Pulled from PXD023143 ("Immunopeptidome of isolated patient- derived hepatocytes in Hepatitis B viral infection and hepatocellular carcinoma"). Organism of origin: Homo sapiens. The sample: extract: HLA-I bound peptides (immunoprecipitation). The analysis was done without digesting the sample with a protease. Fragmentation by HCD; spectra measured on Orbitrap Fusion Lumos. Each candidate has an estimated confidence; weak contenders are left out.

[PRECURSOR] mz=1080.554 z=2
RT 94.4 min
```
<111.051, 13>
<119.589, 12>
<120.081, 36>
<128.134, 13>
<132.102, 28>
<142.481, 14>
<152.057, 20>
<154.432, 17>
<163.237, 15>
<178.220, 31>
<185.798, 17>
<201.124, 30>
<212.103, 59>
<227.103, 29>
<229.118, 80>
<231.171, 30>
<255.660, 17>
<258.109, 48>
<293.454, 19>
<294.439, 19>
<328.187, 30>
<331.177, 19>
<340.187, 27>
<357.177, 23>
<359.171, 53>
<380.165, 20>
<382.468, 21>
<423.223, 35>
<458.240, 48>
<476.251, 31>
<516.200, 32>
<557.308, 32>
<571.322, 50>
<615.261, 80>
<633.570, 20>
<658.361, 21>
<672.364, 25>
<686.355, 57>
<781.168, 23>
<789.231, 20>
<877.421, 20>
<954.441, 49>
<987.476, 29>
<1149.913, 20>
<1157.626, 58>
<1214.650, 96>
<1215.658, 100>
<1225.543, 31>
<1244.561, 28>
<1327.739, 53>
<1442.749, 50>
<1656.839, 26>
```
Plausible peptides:
1. ADLGFDVDIGPLFQTPREVA	90%
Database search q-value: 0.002
Protein match: Methylmalonyl-CoA mutase, mitochondrial (MMUT, P22033)
Position in protein: 639-658
Residues the ladder does not order: A1-G4, D6-V7, P11-Q14, P16-A20
Fragment assignments: 1215.658 = y11 isotope | 1214.650 = y11 | 1157.626 = y10 | 1327.739 = y12 | 1442.749 = y13 | 571.322 = y5 | 120.081 = imm F | 328.187 = internal VDI | 1656.839 = y15 | 672.364 = y6 | 357.177 = b4